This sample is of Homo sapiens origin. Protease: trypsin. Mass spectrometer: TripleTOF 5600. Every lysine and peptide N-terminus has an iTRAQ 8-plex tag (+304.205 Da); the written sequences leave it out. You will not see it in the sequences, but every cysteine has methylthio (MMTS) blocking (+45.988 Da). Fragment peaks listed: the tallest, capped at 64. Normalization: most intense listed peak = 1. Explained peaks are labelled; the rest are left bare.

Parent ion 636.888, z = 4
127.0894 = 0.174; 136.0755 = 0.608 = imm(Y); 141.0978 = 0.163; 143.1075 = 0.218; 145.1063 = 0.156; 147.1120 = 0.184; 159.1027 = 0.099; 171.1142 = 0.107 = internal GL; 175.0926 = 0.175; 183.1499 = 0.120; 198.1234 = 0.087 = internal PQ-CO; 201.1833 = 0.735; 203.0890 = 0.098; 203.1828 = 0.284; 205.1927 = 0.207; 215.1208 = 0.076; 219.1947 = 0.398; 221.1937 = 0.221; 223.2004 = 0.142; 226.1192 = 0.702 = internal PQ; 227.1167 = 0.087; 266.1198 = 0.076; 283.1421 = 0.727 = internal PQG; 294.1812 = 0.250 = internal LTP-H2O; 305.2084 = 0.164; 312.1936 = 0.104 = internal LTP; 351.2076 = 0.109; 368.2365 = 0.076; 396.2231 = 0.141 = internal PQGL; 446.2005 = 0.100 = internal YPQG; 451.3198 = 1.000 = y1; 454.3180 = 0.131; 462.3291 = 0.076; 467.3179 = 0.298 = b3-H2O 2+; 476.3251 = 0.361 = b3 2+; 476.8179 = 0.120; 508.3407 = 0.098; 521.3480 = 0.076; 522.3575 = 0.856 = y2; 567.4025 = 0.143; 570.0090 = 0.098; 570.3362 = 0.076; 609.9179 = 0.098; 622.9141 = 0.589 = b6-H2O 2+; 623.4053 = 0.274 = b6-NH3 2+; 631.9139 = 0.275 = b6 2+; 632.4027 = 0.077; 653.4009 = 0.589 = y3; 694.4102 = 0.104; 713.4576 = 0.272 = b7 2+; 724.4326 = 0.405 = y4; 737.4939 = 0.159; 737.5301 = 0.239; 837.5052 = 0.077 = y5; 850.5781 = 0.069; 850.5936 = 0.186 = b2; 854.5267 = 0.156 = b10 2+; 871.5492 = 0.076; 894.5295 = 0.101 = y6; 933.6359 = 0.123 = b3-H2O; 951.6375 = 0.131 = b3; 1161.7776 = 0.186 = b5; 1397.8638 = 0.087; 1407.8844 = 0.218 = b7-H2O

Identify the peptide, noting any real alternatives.
KLTPITYPQGLAMAK
Confidence in the match: 99%

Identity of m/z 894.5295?
The peak at m/z 894.5295 belongs to y6, i.e. the last 6 residues (GLAMAK), charge 1+.